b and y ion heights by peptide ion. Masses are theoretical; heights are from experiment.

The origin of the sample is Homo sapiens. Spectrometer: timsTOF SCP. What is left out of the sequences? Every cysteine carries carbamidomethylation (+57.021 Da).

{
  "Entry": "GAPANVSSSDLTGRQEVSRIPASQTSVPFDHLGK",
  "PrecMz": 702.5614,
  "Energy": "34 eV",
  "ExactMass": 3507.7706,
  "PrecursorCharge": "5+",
  "peak_list": {"226.119": [0.979, "b3"], "317.218": [0.516, "y3"], "407.216": [0.871, "y7^2"], "454.277": [0.559, "y4"], "510.267": [0.516, "b6"], "569.304": [0.290, "y5"], "657.326": [0.591, "b14^2"], "716.373": [0.860, "y6"], "813.425": [1.000, "y7"], "878.927": [0.602, "b18^2"], "912.494": [0.419, "y8"], "999.526": [0.484, "y9"]}
}

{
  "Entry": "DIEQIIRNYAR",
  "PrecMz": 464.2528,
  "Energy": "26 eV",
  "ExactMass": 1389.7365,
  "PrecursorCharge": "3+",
  "peak_list": {"340.185": [0.338, "y5^2"], "396.727": [0.648, "y6^2"], "453.269": [0.824, "y7^2"], "486.219": [0.487, "b4"], "517.299": [1.000, "y8^2"], "523.262": [0.892, "y4"], "573.301": [0.676, "b9^2"], "581.820": [0.946, "y9^2"], "599.304": [0.311, "b5"], "638.362": [0.406, "y10^2"]}
}

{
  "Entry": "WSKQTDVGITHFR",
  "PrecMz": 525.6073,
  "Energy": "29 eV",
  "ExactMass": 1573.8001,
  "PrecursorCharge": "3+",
  "peak_list": {"230.127": [0.251, "y3^2"], "280.651": [0.202, "y4^2"], "316.164": [0.070, "b5^2"], "322.187": [0.089, "y2"], "337.193": [0.162, "y5^2"], "365.703": [0.210, "y6^2"], "402.214": [0.129, "b3"], "415.238": [0.151, "y7^2"], "423.211": [0.062, "b7^2"], "459.246": [0.569, "y3"], "472.751": [0.159, "y8^2"], "523.275": [0.164, "y9^2"], "530.272": [0.030, "b4"], "560.294": [1.000, "y4"], "587.304": [0.205, "y10^2"], "631.320": [0.140, "b5"], "651.352": [0.318, "y11^2"], "673.378": [0.164, "y5"], "694.868": [0.151, "y12^2"], "730.399": [0.542, "y6"], "746.347": [0.170, "b6"], "829.468": [0.270, "y7"], "845.415": [0.111, "b7"], "902.437": [0.062, "b8"], "944.495": [0.030, "y8"], "1045.542": [0.129, "y9"]}
}

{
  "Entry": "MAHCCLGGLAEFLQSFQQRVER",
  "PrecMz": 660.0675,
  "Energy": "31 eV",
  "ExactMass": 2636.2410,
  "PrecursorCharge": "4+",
  "peak_list": {"340.144": [0.511, "b3"], "387.148": [0.548, "b6^2"], "500.174": [0.504, "b4"], "500.712": [0.585, "b9^2"], "525.278": [0.385, "y8^2"], "559.331": [0.170, "y4"], "589.307": [0.519, "y9^2"], "645.849": [1.000, "y10^2"], "660.205": [0.467, "b5"], "719.383": [0.370, "y11^2"], "783.905": [0.289, "y12^2"], "815.448": [0.341, "y6"], "819.423": [0.459, "y13^2"], "887.332": [0.304, "b8"], "1000.416": [0.489, "b9"]}
}

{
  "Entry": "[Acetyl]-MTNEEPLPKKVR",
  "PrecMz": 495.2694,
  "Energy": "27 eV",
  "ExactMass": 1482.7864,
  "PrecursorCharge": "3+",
  "peak_list": {"314.219": [0.593, "y5^2"], "370.761": [0.593, "y6^2"], "402.282": [0.540, "y3"], "419.287": [1.000, "y7^2"], "483.808": [0.673, "y8^2"], "518.192": [0.274, "b4"], "530.377": [0.398, "y4"], "548.330": [0.443, "y9^2"], "605.351": [0.664, "y10^2"], "627.430": [0.495, "y5"], "655.875": [0.973, "y11^2"], "740.514": [0.398, "y6"], "837.567": [0.699, "y7"], "966.609": [0.195, "y8"]}
}

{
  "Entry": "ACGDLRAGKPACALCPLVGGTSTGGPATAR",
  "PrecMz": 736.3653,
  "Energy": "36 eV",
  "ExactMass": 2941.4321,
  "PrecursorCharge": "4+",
  "peak_list": {"258.150": [0.889, "y5^2"], "315.172": [0.306, "y7^2"], "347.204": [0.093, "y3"], "404.123": [0.509, "b4"], "515.294": [0.213, "y5"], "517.208": [0.083, "b5"], "549.280": [0.833, "b11^2"], "572.315": [0.269, "y6"], "629.337": [1.000, "y7"], "664.814": [0.491, "b13^2"], "721.356": [0.509, "b14^2"], "730.384": [0.556, "y8"], "801.367": [0.370, "b8"], "801.371": [0.713, "b15^2"], "817.416": [0.222, "y9"], "906.439": [0.546, "b17^2"], "918.464": [0.500, "y10"], "975.485": [0.241, "y11"], "984.484": [0.315, "b19^2"], "1032.507": [0.204, "y12"], "1131.575": [0.500, "y13"]}
}

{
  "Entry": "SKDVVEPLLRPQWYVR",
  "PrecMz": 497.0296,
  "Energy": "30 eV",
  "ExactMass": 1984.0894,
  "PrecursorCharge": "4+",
  "peak_list": {"331.161": [0.782, "b3"], "424.724": [0.862, "y6^2"], "430.230": [0.851, "b4"], "437.251": [0.483, "y3"], "502.775": [0.552, "y7^2"], "529.298": [0.540, "b5"], "559.317": [0.322, "y8^2"], "615.859": [0.471, "y9^2"], "658.341": [0.655, "b6"], "664.385": [1.000, "y10^2"], "728.907": [0.598, "y11^2"], "848.441": [0.241, "y6"]}
}

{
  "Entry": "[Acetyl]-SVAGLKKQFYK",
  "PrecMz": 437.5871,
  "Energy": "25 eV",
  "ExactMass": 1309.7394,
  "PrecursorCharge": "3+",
  "peak_list": {"310.176": [0.278, "y2"], "421.250": [0.320, "y6^2"], "457.245": [0.367, "y3"], "506.303": [0.456, "y8^2"], "541.821": [1.000, "y9^2"], "585.303": [0.509, "y4"], "591.356": [0.663, "y10^2"], "713.398": [0.183, "y5"]}
}

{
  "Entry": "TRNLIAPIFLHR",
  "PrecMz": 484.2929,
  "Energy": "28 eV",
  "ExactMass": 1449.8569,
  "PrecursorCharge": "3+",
  "peak_list": {"258.156": [0.057, "b2"], "286.669": [0.384, "y4^2"], "312.178": [0.185, "y2"], "372.199": [0.232, "b3"], "383.732": [0.147, "b7^2"], "391.737": [0.308, "y6^2"], "425.262": [0.412, "y3"], "440.274": [0.194, "b8^2"], "485.283": [1.000, "b4"], "540.340": [0.156, "y9^2"], "570.350": [0.355, "b10^2"], "572.330": [0.801, "y4"], "598.367": [0.488, "b5"], "669.404": [0.469, "b6"], "685.414": [0.232, "y5"], "766.457": [0.090, "b7"], "782.467": [0.635, "y6"], "853.504": [0.265, "y7"], "879.541": [0.251, "b8"]}
}